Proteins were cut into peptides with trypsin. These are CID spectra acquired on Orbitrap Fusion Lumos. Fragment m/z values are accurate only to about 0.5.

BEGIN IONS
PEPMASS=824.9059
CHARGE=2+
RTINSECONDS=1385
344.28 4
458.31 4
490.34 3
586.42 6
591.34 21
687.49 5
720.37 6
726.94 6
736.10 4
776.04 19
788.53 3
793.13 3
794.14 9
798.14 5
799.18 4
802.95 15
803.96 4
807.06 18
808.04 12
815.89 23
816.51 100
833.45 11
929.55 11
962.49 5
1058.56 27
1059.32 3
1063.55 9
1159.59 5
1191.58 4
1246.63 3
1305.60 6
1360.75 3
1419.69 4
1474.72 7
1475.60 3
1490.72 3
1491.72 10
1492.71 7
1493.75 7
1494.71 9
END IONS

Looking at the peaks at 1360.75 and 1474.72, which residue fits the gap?
Spacing 113.97 -> asparagine (N), residue mass 114.04.

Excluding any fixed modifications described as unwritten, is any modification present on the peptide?
Yes, it carries a TMT 6/10/11-plex tag on the N-terminus.

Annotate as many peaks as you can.
* 1058.56 = b7
* 815.89 = precursor-H2O 2+
* 591.34 = y5
* 929.55 = b6
* 833.45 = y7
* 1063.55 = y9
* 1474.72 = b11
* 720.37 = y6
* 1305.60 = y11
* 586.42 = b3
* 1159.59 = b8
* 962.49 = y8
* 687.49 = b4
* 458.31 = b2
* 1191.58 = y10
* 344.28 = b1
* 1475.60 = b11 M+1
* 490.34 = y4
* 1246.63 = b9
* 1360.75 = b10
* 788.53 = a5

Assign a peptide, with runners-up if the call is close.
(+229.16)-NNQTELETSNNR (confidence 99%)

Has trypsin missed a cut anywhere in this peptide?
Missed sites: 0.

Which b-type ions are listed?
b1, b2, b3, b4, b6, b7, b8, b9, b10 and b11.

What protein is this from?
Zinc finger and BTB domain-containing protein 11 (ZBTB11, O95625), residues 418 to 429.

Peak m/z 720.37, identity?
m/z 720.37 is due to y6, that is, the last 6 residues (ETSNNR), charge 1+.